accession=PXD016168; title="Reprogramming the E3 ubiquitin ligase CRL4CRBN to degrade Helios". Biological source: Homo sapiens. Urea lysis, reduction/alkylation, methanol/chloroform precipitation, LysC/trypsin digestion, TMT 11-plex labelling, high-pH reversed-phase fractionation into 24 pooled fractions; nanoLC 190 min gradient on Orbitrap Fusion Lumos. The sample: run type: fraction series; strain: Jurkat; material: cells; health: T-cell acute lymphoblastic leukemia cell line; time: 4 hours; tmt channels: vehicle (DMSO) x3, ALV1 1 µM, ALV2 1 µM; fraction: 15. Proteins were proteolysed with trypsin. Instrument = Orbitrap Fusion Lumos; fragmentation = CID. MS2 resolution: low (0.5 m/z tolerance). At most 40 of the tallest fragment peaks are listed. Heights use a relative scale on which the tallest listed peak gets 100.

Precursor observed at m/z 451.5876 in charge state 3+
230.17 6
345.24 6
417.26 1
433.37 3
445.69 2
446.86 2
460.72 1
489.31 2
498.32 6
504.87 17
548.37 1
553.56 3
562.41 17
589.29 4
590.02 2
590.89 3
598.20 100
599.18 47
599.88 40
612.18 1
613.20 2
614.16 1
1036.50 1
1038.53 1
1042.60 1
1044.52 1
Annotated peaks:
345.24 b1
433.37 y2
445.69 p-H2O^3
504.87 y7^2
Sequences that fit:
1. (tmt)-DFEDLAGK(tmt) (85%)
Mods: a TMT 6/10/11-plex tag on the N-terminus and a TMT 6/10/11-plex tag on K8
Mass error: +1.5 ppm
Share of listed intensity explained: 11%
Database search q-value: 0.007
Taxon: Homo sapiens
Precursor neutral mass: 1351.741 Da